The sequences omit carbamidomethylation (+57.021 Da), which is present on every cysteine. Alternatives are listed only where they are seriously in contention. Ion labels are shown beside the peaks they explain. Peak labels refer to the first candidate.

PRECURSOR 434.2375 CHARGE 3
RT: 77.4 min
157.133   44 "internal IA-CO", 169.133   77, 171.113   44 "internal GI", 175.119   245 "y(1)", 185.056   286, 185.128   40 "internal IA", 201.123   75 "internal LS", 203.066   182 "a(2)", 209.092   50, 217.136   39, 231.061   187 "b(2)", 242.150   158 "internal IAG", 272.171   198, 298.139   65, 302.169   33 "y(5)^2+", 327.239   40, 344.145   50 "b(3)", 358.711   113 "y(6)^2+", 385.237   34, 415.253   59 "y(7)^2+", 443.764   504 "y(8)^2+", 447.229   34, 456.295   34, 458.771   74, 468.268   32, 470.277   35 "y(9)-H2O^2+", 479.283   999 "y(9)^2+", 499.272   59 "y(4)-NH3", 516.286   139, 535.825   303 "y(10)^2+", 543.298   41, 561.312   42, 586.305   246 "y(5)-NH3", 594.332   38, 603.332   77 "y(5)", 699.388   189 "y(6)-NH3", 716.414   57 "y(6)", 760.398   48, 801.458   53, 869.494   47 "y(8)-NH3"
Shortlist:
1) DDIAGILSANRR, secure, 99%
Elemental formula: C53H93N19O19
Theoretical neutral mass: 1299.6895 Da
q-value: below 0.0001
Source protein: Phosphoribosylformylglycinamidine synthase subunit PurQ (purQ, Q5LS78)
Position in protein: 176-187
Species: Ruegeria pomeroyi
Measured neutral mass: 1299.691 Da

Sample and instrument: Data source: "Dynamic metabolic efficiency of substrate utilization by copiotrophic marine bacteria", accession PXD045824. Species listed for the study: Alteromonas macleodii and Ruegeria pomeroyi DSS-3. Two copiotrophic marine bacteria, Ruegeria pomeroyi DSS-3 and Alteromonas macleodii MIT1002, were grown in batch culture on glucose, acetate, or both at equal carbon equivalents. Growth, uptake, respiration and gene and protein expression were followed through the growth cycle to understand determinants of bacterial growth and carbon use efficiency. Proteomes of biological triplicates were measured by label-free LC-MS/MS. Recorded for this sample: strain: DSS-3; material: cells; medium: glucose + acetate. The enzyme used for digestion was trypsin. Recorded on Orbitrap Fusion.